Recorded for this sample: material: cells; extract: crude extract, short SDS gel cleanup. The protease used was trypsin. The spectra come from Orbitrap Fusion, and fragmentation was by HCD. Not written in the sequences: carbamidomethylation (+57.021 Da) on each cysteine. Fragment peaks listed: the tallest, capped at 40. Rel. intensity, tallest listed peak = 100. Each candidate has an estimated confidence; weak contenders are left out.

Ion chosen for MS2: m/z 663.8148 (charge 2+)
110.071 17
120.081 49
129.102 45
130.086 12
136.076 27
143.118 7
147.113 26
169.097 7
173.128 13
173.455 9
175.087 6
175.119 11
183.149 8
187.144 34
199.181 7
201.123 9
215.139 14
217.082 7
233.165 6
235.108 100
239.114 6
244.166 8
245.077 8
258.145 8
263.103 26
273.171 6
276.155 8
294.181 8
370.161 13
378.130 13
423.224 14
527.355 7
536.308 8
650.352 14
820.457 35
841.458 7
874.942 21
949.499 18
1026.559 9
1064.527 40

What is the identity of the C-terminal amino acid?
Lysine (K)

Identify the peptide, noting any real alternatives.
DFDEGLNLFEK
Confidence in the match: 0.99

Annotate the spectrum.
120.08 [imm. F]; 129.10 [y1-H2O+]; 130.09 [y1-NH3+]; 147.11 [y1+]; 217.08 [int(DE-CO)]; 235.11 [a2+]; 245.08 [int(DE)]; 258.15 [y2-H2O+]; 263.10 [b2+]; 276.16 [y2+]; 378.13 [b3+]; 423.22 [y3+]; 536.31 [y4+]; 650.35 [y5+]; 820.46 [y7+]; 949.50 [y8+]; 1064.53 [y9+]